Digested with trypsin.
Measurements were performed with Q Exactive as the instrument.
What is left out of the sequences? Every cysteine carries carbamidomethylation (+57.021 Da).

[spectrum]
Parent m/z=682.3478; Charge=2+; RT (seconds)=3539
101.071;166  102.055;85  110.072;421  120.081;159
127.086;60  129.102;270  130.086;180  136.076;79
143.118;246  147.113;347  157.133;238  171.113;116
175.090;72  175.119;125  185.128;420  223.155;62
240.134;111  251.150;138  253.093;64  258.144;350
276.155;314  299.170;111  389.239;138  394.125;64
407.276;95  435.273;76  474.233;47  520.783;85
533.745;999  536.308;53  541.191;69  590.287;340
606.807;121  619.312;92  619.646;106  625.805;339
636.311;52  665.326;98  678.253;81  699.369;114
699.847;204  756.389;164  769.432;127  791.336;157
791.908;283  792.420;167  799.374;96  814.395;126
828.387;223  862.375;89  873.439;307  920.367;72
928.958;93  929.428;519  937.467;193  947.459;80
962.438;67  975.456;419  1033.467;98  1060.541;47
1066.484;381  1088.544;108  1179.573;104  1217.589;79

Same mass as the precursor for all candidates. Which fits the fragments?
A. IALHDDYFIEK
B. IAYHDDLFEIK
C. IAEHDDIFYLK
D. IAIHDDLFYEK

A, IALHDDYFIEK. Tally of matched b and y ions: 19 for A, 10 for B, 6 for C and 15 for D.

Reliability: 99%
Marked peaks:
ion	m/z
y(1)	147.11
y(2)	276.16
y(3)	389.24
y(4)	536.31
y(5)	699.37
y(6)	814.40
y(7)	929.43
y(8)	1066.48
y(8)++	533.75
y(9)	1179.57
y(9)++	590.29
y(10)++	625.81
b(2)	185.13
b(4)	435.27
b(6)	665.33
b(7)	828.39
b(8)	975.46
b(9)	1088.54
b(10)	1217.59
y(1)-H2O	129.10
y(1)-NH3	130.09
y(2)-H2O	258.14
a(2)	157.13
a(4)	407.28
a(8)	947.46
a(9)	1060.54
int LH-CO	223.16
int LH	251.15
int HD	253.09
int DDY	394.13
int DDYF	541.19
immonium E	102.06
immonium H	110.07
immonium F	120.08
immonium Y	136.08